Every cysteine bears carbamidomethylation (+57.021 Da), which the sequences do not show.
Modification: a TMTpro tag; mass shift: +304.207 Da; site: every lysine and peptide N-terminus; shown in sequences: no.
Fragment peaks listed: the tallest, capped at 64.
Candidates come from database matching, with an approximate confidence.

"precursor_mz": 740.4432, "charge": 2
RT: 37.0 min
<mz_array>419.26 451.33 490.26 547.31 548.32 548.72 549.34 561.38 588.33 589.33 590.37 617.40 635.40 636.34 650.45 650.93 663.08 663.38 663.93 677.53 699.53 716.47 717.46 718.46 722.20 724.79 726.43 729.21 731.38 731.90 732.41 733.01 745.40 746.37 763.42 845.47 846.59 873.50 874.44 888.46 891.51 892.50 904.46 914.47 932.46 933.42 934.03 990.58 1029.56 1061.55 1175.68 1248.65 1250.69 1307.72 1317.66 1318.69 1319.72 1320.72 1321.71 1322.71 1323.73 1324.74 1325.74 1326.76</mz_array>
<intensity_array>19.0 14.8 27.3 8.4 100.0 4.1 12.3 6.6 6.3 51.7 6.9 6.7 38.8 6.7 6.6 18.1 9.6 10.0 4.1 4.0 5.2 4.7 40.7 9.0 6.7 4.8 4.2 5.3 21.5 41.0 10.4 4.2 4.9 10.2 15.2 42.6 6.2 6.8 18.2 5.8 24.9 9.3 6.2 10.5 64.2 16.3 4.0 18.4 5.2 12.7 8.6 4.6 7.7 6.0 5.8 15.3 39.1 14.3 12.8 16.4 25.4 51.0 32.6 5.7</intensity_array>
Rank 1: NAVQQSPK, high, 99%
Molecular formula: C52[13C]14H112N14[15N]4O19 | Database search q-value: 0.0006 | Neutral mass: 1478.872 Da | Stretches of unproven order: none
Explained peaks:
- b1, 419.26
- y1, 451.33
- b2, 490.26
- y2, 548.32
- a3, 561.38
- b3, 589.33
- b3 13C, 590.37
- y3-H2O, 617.40
- y3, 635.40
- y3 13C, 636.34
- b4-H2O, 699.53
- b4, 717.46
- b4 13C, 718.46
- prec-H2O(2+), 731.90
- y4-H2O, 745.40
- y4-NH3, 746.37
- y4, 763.42
- b5, 845.47
- b5 13C, 846.59
- y5-H2O, 873.50
- y5-NH3, 874.44
- y5, 891.51
- y5 13C, 892.50
- a6, 904.46
- b6-H2O, 914.47
- b6, 932.46
- b6 13C, 933.42
- y6, 990.58
- b7, 1029.56
- y7, 1061.55

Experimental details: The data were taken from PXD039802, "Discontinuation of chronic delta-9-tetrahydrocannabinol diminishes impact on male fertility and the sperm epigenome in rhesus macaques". Sample species: Macaca mulatta. Seminal fluid proteins digested on S-Trap micro with trypsin, labelled with TMTpro 18-plex in two plexes with pooled references; 2D reversed-phase fractionation (20 fractions), 140-min LC, Orbitrap Fusion SPS-MS3. Sample details: run type: fraction series; material: seminal fluid; mixed conditions: pre-THC, moderate THC, heavy THC and post-discontinuation samples plus pooled reference. Enzymatic digestion was performed using trypsin. The mass spectrometer used for acquisition was Orbitrap Fusion. MS2 resolution: low (0.5 m/z tolerance).